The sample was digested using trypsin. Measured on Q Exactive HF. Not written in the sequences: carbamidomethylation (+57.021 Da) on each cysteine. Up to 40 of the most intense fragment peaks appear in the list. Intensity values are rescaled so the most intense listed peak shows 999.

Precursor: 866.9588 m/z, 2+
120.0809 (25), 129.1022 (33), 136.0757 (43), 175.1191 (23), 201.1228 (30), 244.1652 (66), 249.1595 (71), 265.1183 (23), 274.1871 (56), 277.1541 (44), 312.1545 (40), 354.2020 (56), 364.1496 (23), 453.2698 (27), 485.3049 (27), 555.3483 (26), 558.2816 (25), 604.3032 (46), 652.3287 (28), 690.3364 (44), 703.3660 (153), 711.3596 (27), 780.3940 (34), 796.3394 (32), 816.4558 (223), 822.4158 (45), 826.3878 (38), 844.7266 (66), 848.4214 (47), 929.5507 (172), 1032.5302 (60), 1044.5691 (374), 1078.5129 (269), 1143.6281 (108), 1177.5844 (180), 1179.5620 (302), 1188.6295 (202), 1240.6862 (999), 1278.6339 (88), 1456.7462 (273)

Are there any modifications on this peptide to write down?
No modifications to list.

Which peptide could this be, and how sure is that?
YLTDPVDIIVQSDVR
Reliability: very strong

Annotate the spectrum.
ion	m/z
y11	1240.69
y9	1044.57
y13	1456.75
y7	816.46
y8	929.55
y6	703.37
y10	1143.63
a2	249.16
y2	274.19
y5	604.30
b2	277.15
Imm-Y	136.08
int(DPV)	312.15
y1	175.12

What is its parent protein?
4-hydroxy-4-methyl-2-oxoglutarate aldolase (PPAR00522_LOCUS21019, A0A7S0VJ91, Polytomella parva), residues 16 to 30.